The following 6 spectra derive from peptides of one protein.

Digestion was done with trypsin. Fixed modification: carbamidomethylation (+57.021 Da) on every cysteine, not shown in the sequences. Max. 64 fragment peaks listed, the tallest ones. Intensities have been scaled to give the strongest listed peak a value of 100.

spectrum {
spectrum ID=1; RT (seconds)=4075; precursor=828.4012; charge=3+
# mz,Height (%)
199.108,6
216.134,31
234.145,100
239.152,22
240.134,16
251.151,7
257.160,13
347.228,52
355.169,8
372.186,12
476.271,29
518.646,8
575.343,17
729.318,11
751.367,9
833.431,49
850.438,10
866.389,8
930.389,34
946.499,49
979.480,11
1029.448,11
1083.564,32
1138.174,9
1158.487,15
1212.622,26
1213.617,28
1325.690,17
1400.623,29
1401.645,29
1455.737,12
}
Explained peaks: 234.145 = y(2) | 347.228 = y(3) | 476.271 = y(4) | 575.343 = y(5) | 833.431 = y(7) | 946.499 = y(8) | 1083.564 = y(9) | 1212.622 = y(10) | 1325.690 = y(11) | 257.160 = b(2) | 372.186 = b(3) | 729.318 = b(6) | 930.389 = b(8) | 1029.448 = b(9) | 1158.487 = b(10) | 1400.623 = b(12) | 216.134 = y(2)-H2O | 239.152 = b(2)-H2O | 240.134 = b(2)-NH3 | 251.151 = internal HL | 1213.617 = y(10) iso1
Matches:
  KQDNQDSNVELEHLEEVELSK [very high, 99%]

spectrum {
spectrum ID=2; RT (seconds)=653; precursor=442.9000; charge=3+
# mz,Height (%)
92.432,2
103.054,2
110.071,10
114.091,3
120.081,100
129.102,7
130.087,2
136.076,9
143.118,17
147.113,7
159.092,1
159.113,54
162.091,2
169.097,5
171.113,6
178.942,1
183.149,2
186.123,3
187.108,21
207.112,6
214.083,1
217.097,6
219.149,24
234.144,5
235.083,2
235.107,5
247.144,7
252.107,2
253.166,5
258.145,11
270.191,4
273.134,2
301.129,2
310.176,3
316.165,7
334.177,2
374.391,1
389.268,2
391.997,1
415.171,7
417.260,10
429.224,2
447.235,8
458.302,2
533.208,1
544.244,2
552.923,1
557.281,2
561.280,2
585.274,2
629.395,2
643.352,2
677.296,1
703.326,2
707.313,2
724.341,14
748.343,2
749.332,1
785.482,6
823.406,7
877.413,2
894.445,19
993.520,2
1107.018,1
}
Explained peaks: 147.113 = y(1) | 310.176 = y(2) | 447.235 = y(3) | 561.280 = y(4) | 724.341 = y(5) | 823.406 = y(6) | 894.445 = y(7) | 993.520 = y(8) | 247.144 = b(2) | 334.177 = b(3) | 129.102 = y(1)-H2O | 130.087 = y(1)-NH3 | 429.224 = y(3)-H2O | 707.313 = y(5)-NH3 | 877.413 = y(7)-NH3 | 316.165 = b(3)-H2O | 219.149 = a(2) | 143.118 = internal VA-CO | 159.113 = internal SV-CO | 169.097 = internal SV-H2O | 171.113 = internal VA | 187.108 = internal SV | 207.112 = internal FS-CO | 217.097 = internal FS-H2O | 235.107 = internal FS | 252.107 = internal NH | 258.145 = internal SVA | 273.134 = internal HY-CO | 301.129 = internal HY | 415.171 = internal YNH | 110.071 = H immonium | 120.081 = F immonium | 136.076 = Y immonium
Matches:
  VFSVAVYNHYK [very high, 99%]

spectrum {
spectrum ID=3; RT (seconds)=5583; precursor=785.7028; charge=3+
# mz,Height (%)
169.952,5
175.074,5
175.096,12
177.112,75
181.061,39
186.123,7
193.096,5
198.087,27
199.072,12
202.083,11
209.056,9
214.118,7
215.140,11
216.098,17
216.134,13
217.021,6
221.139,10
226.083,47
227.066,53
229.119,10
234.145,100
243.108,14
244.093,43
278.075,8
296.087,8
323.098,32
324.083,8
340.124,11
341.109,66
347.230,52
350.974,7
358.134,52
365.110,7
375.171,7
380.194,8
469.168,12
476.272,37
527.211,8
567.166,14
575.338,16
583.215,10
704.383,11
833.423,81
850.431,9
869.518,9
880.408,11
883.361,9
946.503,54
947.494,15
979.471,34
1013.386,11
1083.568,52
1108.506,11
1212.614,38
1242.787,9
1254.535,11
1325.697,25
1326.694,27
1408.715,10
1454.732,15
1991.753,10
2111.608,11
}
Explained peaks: 234.145 = y(2) | 347.230 = y(3) | 476.272 = y(4) | 575.338 = y(5) | 704.383 = y(6) | 833.423 = y(7) | 946.503 = y(8) | 1083.568 = y(9) | 1212.614 = y(10) | 1325.697 = y(11) | 1454.732 = y(12) | 244.093 = b(2) | 358.134 = b(3) | 216.134 = y(2)-H2O | 226.083 = b(2)-H2O | 227.066 = b(2)-NH3 | 340.124 = b(3)-H2O | 341.109 = b(3)-NH3 | 469.168 = b(4)-NH3 | 583.215 = b(5)-H2O | 883.361 = b(8)-H2O | 1013.386 = b(9)-NH3 | 1254.535 = b(11)-H2O | 216.098 = a(2) | 186.123 = internal NV-CO | 202.083 = internal SN | 214.118 = internal NV | 229.119 = internal VE | 243.108 = internal NQ | 380.194 = internal LEH | 1326.694 = y(11) iso1
Matches:
  QDNQDSNVELEHLEEVELSK [very high, 99%]

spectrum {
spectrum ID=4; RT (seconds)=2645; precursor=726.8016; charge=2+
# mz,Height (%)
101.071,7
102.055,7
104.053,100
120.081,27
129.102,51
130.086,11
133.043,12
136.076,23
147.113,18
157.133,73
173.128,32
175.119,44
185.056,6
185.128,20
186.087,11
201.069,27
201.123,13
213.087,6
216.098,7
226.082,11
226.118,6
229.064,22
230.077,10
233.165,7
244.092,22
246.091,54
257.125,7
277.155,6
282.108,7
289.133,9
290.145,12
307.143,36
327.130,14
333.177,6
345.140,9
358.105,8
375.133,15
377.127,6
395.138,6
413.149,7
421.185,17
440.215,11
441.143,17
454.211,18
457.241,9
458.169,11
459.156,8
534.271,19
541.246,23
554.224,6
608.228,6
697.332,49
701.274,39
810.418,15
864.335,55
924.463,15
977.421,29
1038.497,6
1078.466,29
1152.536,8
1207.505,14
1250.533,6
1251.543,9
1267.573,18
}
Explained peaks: 147.113 = y(1) | 307.143 = y(2) | 454.211 = y(3) | 541.246 = y(4) | 701.274 = y(5) | 864.335 = y(6) | 977.421 = y(7) | 1078.466 = y(8) | 1207.505 = y(9) | 246.091 = b(2) | 375.133 = b(3) | 129.102 = y(1)-H2O | 130.086 = y(1)-NH3 | 289.133 = y(2)-H2O | 229.064 = b(2)-NH3 | 358.105 = b(3)-NH3 | 458.169 = b(4)-H2O | 459.156 = b(4)-NH3 | 216.098 = internal NE-CO | 226.082 = internal NE-H2O | 244.092 = internal NE | 277.155 = internal LY | 327.130 = internal NET-H2O | 345.140 = internal NET | 377.127 = internal CSF-H2O | 395.138 = internal CSF | 102.055 = E immonium | 104.053 = M immonium | 120.081 = F immonium | 133.043 = C(cam) immonium | 136.076 = Y immonium
Matches:
  MNETLYCSFCK [very high, 99%]
Probably mixed in: AIDNNNIYLMDR, 2+, precursor 726.35. Ions: 175.119 = y(1) | 185.128 = b(2) | 290.145 = y(2) | 421.185 = y(3) | 534.271 = y(4) | 697.332 = y(5) | 810.418 = y(6) | 924.463 = y(7) | 1038.497 = y(8) | 1267.573 = y(10)

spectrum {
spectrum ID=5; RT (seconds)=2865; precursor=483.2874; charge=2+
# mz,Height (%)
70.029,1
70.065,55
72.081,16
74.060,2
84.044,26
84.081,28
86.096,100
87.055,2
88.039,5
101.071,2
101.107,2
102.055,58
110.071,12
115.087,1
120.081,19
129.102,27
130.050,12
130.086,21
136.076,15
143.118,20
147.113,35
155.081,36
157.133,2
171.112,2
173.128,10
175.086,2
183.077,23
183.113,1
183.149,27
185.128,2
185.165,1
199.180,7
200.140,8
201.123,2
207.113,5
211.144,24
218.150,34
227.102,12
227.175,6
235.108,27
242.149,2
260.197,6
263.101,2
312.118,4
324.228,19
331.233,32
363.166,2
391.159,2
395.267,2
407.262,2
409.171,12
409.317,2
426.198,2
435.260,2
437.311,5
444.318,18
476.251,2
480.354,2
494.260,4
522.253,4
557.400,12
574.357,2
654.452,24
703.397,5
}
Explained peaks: 147.113 = y(1) | 218.150 = y(2) | 331.233 = y(3) | 444.318 = y(4) | 557.400 = y(5) | 654.452 = y(6) | 183.077 = b(2) | 312.118 = b(3) | 409.171 = b(4) | 522.253 = b(5) | 129.102 = y(1)-H2O | 130.086 = y(1)-NH3 | 200.140 = y(2)-H2O | 201.123 = y(2)-NH3 | 391.159 = b(4)-H2O | 84.044 = a(1) | 155.081 = a(2) | 494.260 = a(5) | 157.133 = internal IA-CO | 183.149 = internal PL-CO | 185.128 = internal IA | 199.180 = internal LI-CO | 211.144 = internal PL | 227.102 = internal EP | 227.175 = internal LI | 324.228 = internal PLI | 437.311 = internal PLII | 70.065 = P immonium | 84.081 = K-NH3 immonium | 86.096 = L/I immonium | 101.071 = Q immonium | 101.107 = K immonium | 102.055 = E immonium
Matches:
  (-17.03)-QAEPLIIAK [very high, 99%]

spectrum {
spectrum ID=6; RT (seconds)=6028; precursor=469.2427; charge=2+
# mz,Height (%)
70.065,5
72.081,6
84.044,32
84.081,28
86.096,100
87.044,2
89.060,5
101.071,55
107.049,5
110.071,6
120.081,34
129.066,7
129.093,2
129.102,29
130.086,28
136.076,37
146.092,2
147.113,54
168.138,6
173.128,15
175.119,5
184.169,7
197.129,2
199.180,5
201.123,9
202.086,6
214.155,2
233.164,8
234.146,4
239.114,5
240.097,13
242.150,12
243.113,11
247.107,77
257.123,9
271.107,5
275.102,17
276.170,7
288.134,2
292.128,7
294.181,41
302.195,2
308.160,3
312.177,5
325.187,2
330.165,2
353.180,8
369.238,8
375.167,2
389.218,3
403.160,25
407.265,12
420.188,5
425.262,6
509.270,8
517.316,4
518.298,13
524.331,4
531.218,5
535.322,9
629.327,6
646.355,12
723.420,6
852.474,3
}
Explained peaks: 147.113 = y(1) | 294.181 = y(2) | 407.265 = y(3) | 535.322 = y(4) | 275.102 = b(2) | 403.160 = b(3) | 531.218 = b(4) | 129.102 = y(1)-H2O | 130.086 = y(1)-NH3 | 276.170 = y(2)-H2O | 517.316 = y(4)-H2O | 518.298 = y(4)-NH3 | 646.355 = y(5)-NH3 | 84.044 = a(1) | 247.107 = a(2) | 375.167 = a(3) | 257.123 = internal QQ | 292.128 = internal YQ | 389.218 = internal QLF | 420.188 = internal YQQ | 84.081 = K-NH3 immonium | 86.096 = L/I immonium | 101.071 = Q immonium | 120.081 = F immonium | 136.076 = Y immonium
Matches:
  (-17.03)-QYQQLFK [very high, 98%]
Probably mixed in: GALISLEAQVLHR, 3+, precursor 469.61. Ions: 129.066 = b(2) | 175.119 = y(1) | 242.150 = b(3) | 312.177 = y(2) | 425.262 = y(3) | 524.331 = y(4) | 723.420 = y(6)

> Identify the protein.
ATP-dependent Clp protease ATP-binding subunit ClpX (clpX, O25926, Helicobacter pylori).

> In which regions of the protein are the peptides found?
MNETLYCSFCK (1-11), VFSVAVYNHYK (102-112), KQDNQDSNVELEHLEEVELSK (122-142), QDNQDSNVELEHLEEVELSK (123-142), QYQQLFK (362-368), QAEPLIIAK (431-439).

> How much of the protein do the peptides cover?
The peptides cover 59 of the 446 residues, i.e. 13%.